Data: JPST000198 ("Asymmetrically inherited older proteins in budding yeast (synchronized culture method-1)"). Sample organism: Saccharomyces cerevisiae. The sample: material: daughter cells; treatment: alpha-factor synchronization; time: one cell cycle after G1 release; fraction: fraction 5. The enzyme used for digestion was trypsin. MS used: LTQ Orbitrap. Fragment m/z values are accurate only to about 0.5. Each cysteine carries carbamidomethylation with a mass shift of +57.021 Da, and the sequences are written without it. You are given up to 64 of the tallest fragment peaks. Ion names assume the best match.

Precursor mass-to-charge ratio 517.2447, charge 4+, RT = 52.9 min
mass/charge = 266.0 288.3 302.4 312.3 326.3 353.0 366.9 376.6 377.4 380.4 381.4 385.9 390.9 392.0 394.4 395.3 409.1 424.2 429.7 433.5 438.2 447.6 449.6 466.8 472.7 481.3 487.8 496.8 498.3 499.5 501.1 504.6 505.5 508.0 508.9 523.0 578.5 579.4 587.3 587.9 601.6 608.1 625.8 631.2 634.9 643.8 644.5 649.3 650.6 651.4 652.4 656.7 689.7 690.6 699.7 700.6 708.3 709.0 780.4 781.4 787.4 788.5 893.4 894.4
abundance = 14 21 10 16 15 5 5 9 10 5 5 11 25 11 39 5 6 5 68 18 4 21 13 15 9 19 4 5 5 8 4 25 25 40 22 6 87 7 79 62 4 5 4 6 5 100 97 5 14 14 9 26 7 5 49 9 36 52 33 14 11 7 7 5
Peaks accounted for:
326.3: b5²⁺
390.9: b6²⁺
394.4: y6²⁺
429.7: y10³⁺
447.6: b7²⁺
472.7: y11³⁺
523.0: y8²⁺
587.3: y9²⁺
643.8: y10²⁺
651.4: b5
708.3: y11²⁺
780.4: b6
781.4: b6 isotope
787.4: y6
788.5: y6 isotope
893.4: b7
894.4: b7 isotope
Putative IDs:
1. VKEYMEIEQEPYNEHK (0.90)
Calculated mass: 2064.9463 Da; Explained intensity: 38%; Bonds covered: 5 of 15; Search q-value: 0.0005; Protein: ATP-dependent bile acid permease (YBT1, P32386); Position in protein: 1353-1368; Neutral mass: 2064.950 Da